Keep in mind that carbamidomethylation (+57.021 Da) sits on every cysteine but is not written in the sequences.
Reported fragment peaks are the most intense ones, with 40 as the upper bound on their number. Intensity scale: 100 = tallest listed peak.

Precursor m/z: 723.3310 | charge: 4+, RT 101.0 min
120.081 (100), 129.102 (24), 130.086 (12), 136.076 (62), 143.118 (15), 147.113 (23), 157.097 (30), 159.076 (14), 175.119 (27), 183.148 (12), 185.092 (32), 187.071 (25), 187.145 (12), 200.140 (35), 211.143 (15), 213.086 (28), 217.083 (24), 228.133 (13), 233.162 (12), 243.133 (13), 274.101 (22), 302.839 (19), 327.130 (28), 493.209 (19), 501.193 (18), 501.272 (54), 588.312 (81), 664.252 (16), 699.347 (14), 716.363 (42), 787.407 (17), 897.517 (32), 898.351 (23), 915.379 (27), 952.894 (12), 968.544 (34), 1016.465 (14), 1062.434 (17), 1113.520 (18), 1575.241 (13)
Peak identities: 175.119 y1, 501.272 y5, 588.312 y6, 716.363 y7, 787.407 y8, 1016.465 y10, 1113.520 y11, 915.379 b7, 1062.434 b8, 699.347 y7-17, 501.193 b4-17, 664.252 b5-17, 898.351 b7-17, 157.097 int(SP-28), 159.076 int(TG), 185.092 int(SP), 187.071 int(EG), 213.086 int(PD), 243.133 int(LE), 274.101 int(SEG), 327.130 int(YY), 120.081 Imm-F, 136.076 Imm-Y
Hits:
1. QHHDYYAFLESEGLSPDNAQSPTGAR | 0.90
Mods: none
Formula: C125H180N36O44
Bond coverage: 9 of 25
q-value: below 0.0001
Taxon: Proteus mirabilis
Neutral mass: 2889.295 Da
Stretches of unproven order: Q1-A7, L9-S15, D17-N18, P22-A25

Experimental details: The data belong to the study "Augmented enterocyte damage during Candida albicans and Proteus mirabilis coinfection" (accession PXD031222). Species in the dataset: Candida albicans and Proteus mirabilis HI4320. The sample: strain: HI4320; medium: KBM cell culture medium; treatment: none (unconditioned medium); time: 5 h. The protein sample was treated with trypsin for digestion. The instrument in this experiment was Q Exactive HF.